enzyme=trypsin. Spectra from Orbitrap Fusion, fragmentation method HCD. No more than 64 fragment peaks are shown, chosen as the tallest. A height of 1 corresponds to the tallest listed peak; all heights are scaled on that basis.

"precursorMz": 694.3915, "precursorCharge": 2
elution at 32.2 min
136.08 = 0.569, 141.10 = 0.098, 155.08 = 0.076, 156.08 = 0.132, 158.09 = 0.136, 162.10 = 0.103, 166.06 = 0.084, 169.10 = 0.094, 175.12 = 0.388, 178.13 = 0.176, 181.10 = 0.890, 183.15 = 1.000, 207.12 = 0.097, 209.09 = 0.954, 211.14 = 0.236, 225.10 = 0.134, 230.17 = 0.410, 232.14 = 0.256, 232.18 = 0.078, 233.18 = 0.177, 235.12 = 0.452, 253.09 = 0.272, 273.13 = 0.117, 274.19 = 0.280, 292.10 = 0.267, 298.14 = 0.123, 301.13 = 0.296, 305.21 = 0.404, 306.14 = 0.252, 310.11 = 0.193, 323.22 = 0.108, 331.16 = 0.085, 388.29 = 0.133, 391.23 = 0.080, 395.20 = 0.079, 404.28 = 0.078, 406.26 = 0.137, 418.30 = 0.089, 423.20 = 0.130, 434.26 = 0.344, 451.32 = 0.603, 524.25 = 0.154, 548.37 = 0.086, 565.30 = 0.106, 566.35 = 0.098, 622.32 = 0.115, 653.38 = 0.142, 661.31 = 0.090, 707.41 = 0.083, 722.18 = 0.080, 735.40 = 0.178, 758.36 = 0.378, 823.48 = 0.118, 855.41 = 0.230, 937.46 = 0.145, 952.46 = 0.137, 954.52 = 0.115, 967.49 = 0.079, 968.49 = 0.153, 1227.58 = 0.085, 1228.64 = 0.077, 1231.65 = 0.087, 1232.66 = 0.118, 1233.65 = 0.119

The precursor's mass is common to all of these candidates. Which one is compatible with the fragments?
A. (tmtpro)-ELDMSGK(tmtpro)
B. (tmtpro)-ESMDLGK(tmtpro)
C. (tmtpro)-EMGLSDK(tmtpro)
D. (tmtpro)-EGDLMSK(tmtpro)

C: (tmtpro)-EMGLSDK(tmtpro). Looking at matched b and y ions, we get 4 for A, 4 for B, 10 for C and 4 for D.

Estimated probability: 0.98
Peak assignments: 305.21 [tag ion], 406.26 [a1], 434.26 [b1], 451.32 [y1], 565.30 [b2], 566.35 [y2], 622.32 [b3], 653.38 [y3], 707.41 [a4], 735.40 [b4], 823.48 [y5], 937.46 [b6], 954.52 [y6]